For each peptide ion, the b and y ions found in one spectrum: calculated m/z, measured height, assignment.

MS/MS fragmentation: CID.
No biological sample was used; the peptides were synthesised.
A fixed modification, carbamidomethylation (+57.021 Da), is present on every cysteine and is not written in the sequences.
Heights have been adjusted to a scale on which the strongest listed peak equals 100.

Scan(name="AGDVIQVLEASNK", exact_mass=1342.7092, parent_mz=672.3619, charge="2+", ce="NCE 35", mzs=[244.093,261.156,331.179,343.161,348.188,419.225,456.245,501.285,548.267,550.819,584.304,608.333,636.843,661.352,683.372,760.420,796.456,888.479,925.499,996.536,1001.563,1083.568,1100.631,1197.611,1215.658], intensities=[12,8,1,22,24,40,37,2,67,3,24,3,5,62,29,49,45,100,40,32,68,15,5,3,2], assignment=["b(3)+","y(2)+","y(6)++","b(4)+","y(3)+","y(4)+","b(5)+","y(9)++","y(5)+","y(10)++","b(6)+","y(11)++","y(12)++","y(6)+","b(7)+","y(7)+","b(8)+","y(8)+","b(9)+","b(10)+","y(9)+","b(11)+","y(10)+","b(12)+","y(11)+"])

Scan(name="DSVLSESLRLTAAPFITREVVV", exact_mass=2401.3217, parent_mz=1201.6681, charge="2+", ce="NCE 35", mzs=[702.414,786.467,815.499,886.525,979.539,987.511,994.562,1044.060,1059.620,1093.594,1100.595,1130.657,1143.129,1144.155,1272.679,1302.742,1343.717,1415.826,1587.838,1700.922], intensities=[1,1,2,15,5,5,2,9,10,4,3,10,10,100,3,5,10,6,1,2], assignment=["y(6)+","y(14)++","y(7)+","y(16)++","b(18)++","b(9)+","y(18)++","b(19)++","y(9)+","b(20)++","b(10)+","y(10)+","b(21)++","y(21)++","b(12)+","y(12)+","b(13)+","y(13)+","b(15)+","b(16)+"])

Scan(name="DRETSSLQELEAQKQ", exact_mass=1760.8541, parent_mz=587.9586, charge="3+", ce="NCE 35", mzs=[201.093,272.135,275.171,358.701,395.190,401.178,403.230,423.222,459.220,474.267,487.251,502.226,523.741,543.793,580.283,603.310,630.825,644.804,676.290,680.323,681.349,716.394,744.352,745.870,789.374,808.400,823.921,845.436,917.432,1046.475,1159.559], intensities=[2,1,6,1,2,2,4,2,7,12,5,5,13,9,21,11,5,11,6,12,9,8,31,16,7,100,1,3,3,3,1], assignment=["b(3)++","b(2)+","y(2)+","y(6)++","b(7)++","b(3)+","y(3)+","y(7)++","b(8)++","y(4)+","y(8)++","b(4)+","b(9)++","y(9)++","b(10)++","y(5)+","y(11)++","b(11)++","b(6)+","b(12)++","y(12)++","y(6)+","b(13)++","y(13)++","b(7)+","b(14)++","y(14)++","y(7)+","b(8)+","b(9)+","b(10)+"])

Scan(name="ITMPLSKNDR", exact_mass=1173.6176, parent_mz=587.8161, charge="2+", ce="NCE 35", mzs=[175.119,215.139,290.146,310.162,346.180,366.704,386.225,404.189,415.230,443.232,480.750,500.760,531.274,532.284,556.316,619.316,643.348,732.400,771.443,829.453,885.486,960.493,1000.513,1061.541], intensities=[15,9,2,5,2,3,4,9,91,4,58,12,42,14,73,15,2,9,4,100,2,18,22,4], assignment=["y(1)+","b(2)+","y(2)+","y(5)++","b(3)+","y(6)++","b(7)++","y(3)+","y(7)++","b(4)+","y(8)++","b(9)++","y(9)++","y(4)+","b(5)+","y(5)+","b(6)+","y(6)+","b(7)+","y(7)+","b(8)+","y(8)+","b(9)+","y(9)+"])

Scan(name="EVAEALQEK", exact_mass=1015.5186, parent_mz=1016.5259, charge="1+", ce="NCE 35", mzs=[300.155,404.214,500.235,517.298,588.335,613.319,717.378,741.378,788.415,870.420,887.483], intensities=[4,37,30,49,100,37,42,42,75,80,35], assignment=["b(3)+","y(3)+","b(5)+","y(4)+","y(5)+","b(6)+","y(6)+","b(7)+","y(7)+","b(8)+","y(8)+"])